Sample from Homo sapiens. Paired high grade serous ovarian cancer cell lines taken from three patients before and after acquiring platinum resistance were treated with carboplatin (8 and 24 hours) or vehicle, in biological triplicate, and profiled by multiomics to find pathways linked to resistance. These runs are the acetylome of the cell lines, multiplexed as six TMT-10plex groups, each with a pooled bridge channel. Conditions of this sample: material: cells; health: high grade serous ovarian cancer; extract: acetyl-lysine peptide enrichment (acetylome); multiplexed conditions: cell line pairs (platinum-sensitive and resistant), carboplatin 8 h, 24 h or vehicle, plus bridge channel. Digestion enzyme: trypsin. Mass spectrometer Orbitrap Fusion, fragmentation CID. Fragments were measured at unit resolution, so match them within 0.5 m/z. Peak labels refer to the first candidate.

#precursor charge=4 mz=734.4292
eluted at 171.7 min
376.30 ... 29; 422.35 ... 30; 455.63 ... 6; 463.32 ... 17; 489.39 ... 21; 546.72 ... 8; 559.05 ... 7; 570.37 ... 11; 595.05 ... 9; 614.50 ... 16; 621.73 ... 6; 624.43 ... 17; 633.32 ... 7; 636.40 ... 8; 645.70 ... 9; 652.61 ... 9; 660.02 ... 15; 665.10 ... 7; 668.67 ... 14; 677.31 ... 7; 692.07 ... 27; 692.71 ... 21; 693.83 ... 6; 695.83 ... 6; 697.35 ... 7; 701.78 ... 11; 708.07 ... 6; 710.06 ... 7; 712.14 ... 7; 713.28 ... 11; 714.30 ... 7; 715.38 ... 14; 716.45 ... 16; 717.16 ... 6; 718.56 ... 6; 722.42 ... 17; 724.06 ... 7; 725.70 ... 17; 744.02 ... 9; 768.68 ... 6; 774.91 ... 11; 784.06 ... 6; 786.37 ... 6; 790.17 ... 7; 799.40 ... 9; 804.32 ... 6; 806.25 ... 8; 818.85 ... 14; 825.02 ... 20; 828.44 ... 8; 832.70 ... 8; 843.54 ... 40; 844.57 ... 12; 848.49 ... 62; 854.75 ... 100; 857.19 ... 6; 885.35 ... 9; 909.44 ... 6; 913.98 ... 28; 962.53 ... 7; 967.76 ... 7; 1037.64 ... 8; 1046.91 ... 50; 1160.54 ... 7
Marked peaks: 376.30: y1 +K[+229.1629] | 463.32: y2 +S | 633.32: y3 +K[+42.0106] | 843.54: y5 +PL | 422.35: y5²⁺ | 614.50: y9²⁺ | 716.45: b2 +[+229.1629]-K[+229.1629]E | 652.61: b7²⁺ | 854.75: b10²⁺ +FWA | 967.76: b12²⁺ +PE | 1046.91: b14²⁺ +SA | 825.02: b17³⁺ +PLK[+42.0106] | 1037.64: b14-H2O²⁺ | 844.57: y5+i
Putative peptide: [+229.1629]-K[+229.1629]EDLVFIFWAPESAPLK[+42.0106]SK[+229.1629] - confident
Chemical formula: C132[13C]12H223N26[15N]3O35; Calculated mass: 2933.6875 Da; Matched intensity: 40%; Cleavages seen: 8 of 18; Measured neutral mass: 2933.688 Da